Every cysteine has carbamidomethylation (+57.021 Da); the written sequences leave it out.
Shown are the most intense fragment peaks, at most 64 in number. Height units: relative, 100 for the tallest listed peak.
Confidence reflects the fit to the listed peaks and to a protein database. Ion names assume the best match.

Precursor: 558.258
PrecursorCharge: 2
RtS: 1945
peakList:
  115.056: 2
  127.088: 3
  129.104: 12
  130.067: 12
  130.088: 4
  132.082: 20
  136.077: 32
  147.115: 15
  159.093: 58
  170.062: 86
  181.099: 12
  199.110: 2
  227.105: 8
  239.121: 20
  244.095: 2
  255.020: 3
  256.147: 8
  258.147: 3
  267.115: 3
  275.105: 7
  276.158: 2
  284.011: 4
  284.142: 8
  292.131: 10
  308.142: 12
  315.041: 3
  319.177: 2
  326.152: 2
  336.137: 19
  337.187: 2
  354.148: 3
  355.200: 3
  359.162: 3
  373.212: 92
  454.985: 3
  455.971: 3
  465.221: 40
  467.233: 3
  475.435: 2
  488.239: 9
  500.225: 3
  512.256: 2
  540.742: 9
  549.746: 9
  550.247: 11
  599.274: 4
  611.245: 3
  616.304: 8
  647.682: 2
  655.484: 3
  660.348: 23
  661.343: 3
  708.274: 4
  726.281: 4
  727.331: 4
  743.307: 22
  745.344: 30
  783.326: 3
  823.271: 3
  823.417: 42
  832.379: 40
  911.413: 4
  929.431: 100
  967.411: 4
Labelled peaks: 147.115 is y1 +K, 276.158 is y2 +E, 373.212 is y3 +P, 488.239 is y4 +D, 616.304 is y5 +Q, 745.344 is y6 +E, 832.379 is y7 +S, 929.431 is y8 +P, 465.221 is y8 2+, 284.142 is b2 +WP, 500.225 is b4 +SE, 743.307 is b6 +QD, 129.104 is y1-H2O, 130.088 is y1-NH3, 258.147 is y2-H2O, 355.200 is y3-H2O, 599.274 is y5-NH3, 727.331 is y6-H2O, 911.413 is y8-H2O, 726.281 is b6-NH3, 256.147 is a2, 549.746 is precursor-NH3 2+, 199.110 is PE-CO internal, 227.105 is PE internal, 244.095 is QD internal, 159.093 is imm W, 550.247 is precursor-NH3 2+ isotope
Matches: {"WPSEQDPEK": "99%"}
Modified residues: none
Molecular formula: C49H70N12O18
Monoisotopic mass: 1114.4931 Da
Protein: Proline-rich acidic protein 1 (PRAP1, Q96NZ9)
Location: 35-43
Protein's organism: Homo sapiens
Neutral mass: 1114.501 Da
Order taken from the database: none

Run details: The specimen is from Homo sapiens. Precursor fragmentation: HCD.